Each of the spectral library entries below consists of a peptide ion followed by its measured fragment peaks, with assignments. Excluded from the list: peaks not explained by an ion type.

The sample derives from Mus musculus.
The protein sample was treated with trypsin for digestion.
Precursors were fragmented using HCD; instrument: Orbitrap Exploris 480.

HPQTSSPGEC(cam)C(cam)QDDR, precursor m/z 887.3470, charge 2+
110.071 (int. 23) [H immonium]
175.119 (int. 16) [y1+]
198.123 (int. 5) [internal PQ-CO]
226.119 (int. 19) [internal PQ]
235.118 (int. 60) [b2+]
290.145 (int. 37) [y2+]
327.165 (int. 6) [internal PQT]
345.169 (int. 38) [b3-H2O+]
810.309 (int. 9) [y14-NH3++]
818.820 (int. 20) [y14++]
853.292 (int. 10) [y6+]
878.344 (int. 100) [precursor-H2O++]
1136.408 (int. 54) [y9+]
1223.443 (int. 11) [y10+]
1411.515 (int. 35) [y12+]
1539.572 (int. 20) [y13+]
1581.557 (int. 7) [b14-H2O+]
1636.635 (int. 11) [y14+]
Confidence: confident, 99%

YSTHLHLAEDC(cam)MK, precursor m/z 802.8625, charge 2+
110.071 (int. 63) [H immonium]
129.102 (int. 46) [y1-H2O+]
130.086 (int. 24) [y1-NH3+]
133.043 (int. 15) [C(cam) immonium]
136.075 (int. 18) [Y immonium]
147.113 (int. 37) [y1+]
211.119 (int. 8) [internal TH-CO]
223.155 (int. 12) [internal HL-CO]
239.114 (int. 14) [internal TH]
251.150 (int. 31) [internal HL]
278.153 (int. 26) [y2+]
326.143 (int. 9) [internal STH]
352.199 (int. 9) [internal THL]
438.183 (int. 39) [y3+]
461.212 (int. 35) [a4+]
462.236 (int. 9) [b8++]
471.196 (int. 16) [b4-H2O+]
489.208 (int. 44) [b4+]
553.208 (int. 28) [y4+]
574.295 (int. 30) [a5+]
584.276 (int. 25) [b10++]
602.291 (int. 35) [b5+]
627.289 (int. 23) [y10++]
664.282 (int. 12) [b11++]
677.811 (int. 15) [y11++]
682.251 (int. 21) [y5+]
711.354 (int. 19) [a6+]
721.338 (int. 16) [y12++]
739.347 (int. 30) [b6+]
753.276 (int. 53) [y6+]
793.859 (int. 14) [precursor-H2O++]
824.443 (int. 8) [a7+]
852.436 (int. 22) [b7+]
866.374 (int. 54) [y7+]
923.481 (int. 14) [b8+]
1003.433 (int. 100) [y8+]
1052.507 (int. 9) [b9+]
1116.517 (int. 45) [y9+]
1167.543 (int. 24) [b10+]
1253.579 (int. 11) [y10+]
1327.576 (int. 10) [b11+]
Confidence: confident, 99%

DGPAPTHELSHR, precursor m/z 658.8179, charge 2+
110.071 (int. 38) [H immonium]
127.086 (int. 7) [internal GP-CO]
141.102 (int. 11) [internal PA-CO]
155.081 (int. 8) [internal GP]
169.097 (int. 11) [internal PA]
175.119 (int. 36) [y1+]
252.097 (int. 8) [b3-H2O+]
270.108 (int. 56) [b3+]
313.150 (int. 11) [a4+]
341.144 (int. 9) [b4+]
389.702 (int. 24) [y6++]
399.211 (int. 11) [y3+]
440.222 (int. 10) [y7++]
479.748 (int. 8) [y8-H2O++]
488.751 (int. 61) [y8++]
504.255 (int. 8) [internal PAPTH]
512.293 (int. 21) [y4+]
524.268 (int. 7) [y9++]
572.797 (int. 9) [y10++]
601.307 (int. 37) [y11++]
649.819 (int. 6) [precursor-H2O++]
650.312 (int. 12) [precursor-NH3++]
778.396 (int. 25) [y6+]
879.448 (int. 18) [y7+]
959.473 (int. 8) [y8-NH3+]
976.494 (int. 100) [y8+]
1047.529 (int. 13) [y9+]
Confidence: confident, 99%

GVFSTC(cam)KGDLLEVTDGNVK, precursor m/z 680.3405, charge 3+
120.081 (int. 100) [F immonium]
129.102 (int. 96) [a2+]
130.086 (int. 17) [y1-NH3+]
133.043 (int. 7) [C(cam) immonium]
147.113 (int. 30) [y1+]
157.096 (int. 17) [b2+]
246.181 (int. 12) [y2+]
360.226 (int. 9) [y3+]
388.146 (int. 10) [internal TDGN]
417.246 (int. 32) [y4+]
532.272 (int. 21) [y5+]
633.319 (int. 54) [y6+]
732.388 (int. 39) [y7+]
843.418 (int. 12) [y8-H2O+]
868.429 (int. 11) [y16++]
952.418 (int. 27) [b9+]
974.511 (int. 14) [y9+]
1065.502 (int. 21) [b10+]
1259.648 (int. 12) [y12+]
Confidence: confident, 99%